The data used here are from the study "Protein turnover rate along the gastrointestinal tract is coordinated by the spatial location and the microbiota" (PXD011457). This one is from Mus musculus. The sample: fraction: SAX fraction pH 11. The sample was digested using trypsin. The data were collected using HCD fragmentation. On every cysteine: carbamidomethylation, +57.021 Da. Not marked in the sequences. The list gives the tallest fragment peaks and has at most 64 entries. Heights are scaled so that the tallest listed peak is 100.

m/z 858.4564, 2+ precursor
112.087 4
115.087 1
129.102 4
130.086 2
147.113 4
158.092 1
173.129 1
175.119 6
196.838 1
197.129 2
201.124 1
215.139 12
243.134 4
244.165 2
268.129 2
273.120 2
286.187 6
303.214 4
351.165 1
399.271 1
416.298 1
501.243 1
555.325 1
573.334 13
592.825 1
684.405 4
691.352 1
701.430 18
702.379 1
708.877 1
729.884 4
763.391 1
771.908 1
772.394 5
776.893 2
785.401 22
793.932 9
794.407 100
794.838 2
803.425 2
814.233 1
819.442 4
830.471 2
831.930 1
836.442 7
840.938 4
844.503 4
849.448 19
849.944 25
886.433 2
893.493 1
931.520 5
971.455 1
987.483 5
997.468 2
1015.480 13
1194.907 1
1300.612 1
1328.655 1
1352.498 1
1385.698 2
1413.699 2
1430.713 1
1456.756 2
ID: ELSGQNRTEPTSIRK
Confidence in the match: 0.99
Other possibilities: none
Modified residues: none
Formula: C70H122N24O26
Calculated monoisotopic mass: 1714.8962 Da
Error: +1.2 ppm
Protein: Ladinin-1 (Lad1, P57016)
Location: 459-473
Taxon: Mus musculus
Ion assignments: imm R-NH3 (112.087), y1-H2O (129.102), y1-NH3 (130.086), y1 (147.113), internal LS-CO (173.129), internal LS (201.124), a2 (215.139), b2 (243.134), internal SGQ (273.120), y2-NH3 (286.187), y2 (303.214), y3-NH3 (399.271), y3 (416.298), internal NRTE (501.243), internal PTSIR (555.325), y10-NH3++ (592.825), y6-NH3 (684.405), y6 (701.430), b14-NH3++ (776.893), y14++ (793.932), y7 (830.471), p-H2O++ (849.448), p-NH3++ (849.944), b8 (886.433), y8 (931.520), a9 (987.483), b9-H2O (997.468), b9 (1015.480), b12 (1300.612), a13 (1385.698), b13 (1413.699), y13-NH3 (1456.756)